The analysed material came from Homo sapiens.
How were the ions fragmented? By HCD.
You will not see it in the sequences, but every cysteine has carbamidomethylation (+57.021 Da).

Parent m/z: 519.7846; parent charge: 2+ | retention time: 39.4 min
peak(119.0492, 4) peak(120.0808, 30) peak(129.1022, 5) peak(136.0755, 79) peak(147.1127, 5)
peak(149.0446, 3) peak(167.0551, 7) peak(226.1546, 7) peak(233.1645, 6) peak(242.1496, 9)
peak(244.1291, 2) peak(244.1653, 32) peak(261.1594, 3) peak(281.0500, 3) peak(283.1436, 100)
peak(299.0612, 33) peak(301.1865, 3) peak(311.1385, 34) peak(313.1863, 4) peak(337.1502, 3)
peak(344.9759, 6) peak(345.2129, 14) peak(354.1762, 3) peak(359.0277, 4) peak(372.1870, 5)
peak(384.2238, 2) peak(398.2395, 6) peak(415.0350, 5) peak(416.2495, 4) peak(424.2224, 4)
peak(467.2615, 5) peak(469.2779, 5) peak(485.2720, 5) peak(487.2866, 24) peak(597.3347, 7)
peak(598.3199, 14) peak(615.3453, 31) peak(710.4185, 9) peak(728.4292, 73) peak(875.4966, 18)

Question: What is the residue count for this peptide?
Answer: 9 residues.

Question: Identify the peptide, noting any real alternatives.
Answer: YFLQAATPK, 0.99

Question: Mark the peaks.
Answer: 120.08: imm F; 129.10: y1-H2O; 136.08: imm Y; 147.11: y1; 226.15: y2-H2O; 233.16: int FL-CO; 242.15: int LQ; 244.13: int AAT; 244.17: y2; 261.16: int FL; 283.14: a2; 311.14: b2; 313.19: int LQA; 345.21: y3; 372.19: int QAAT; 384.22: int LQAA; 398.24: y4-H2O; 416.25: y4; 424.22: b3; 469.28: y5-H2O; 487.29: y5; 597.33: y6-H2O; 598.32: y6-NH3; 615.35: y6; 710.42: y7-H2O; 728.43: y7; 875.50: y8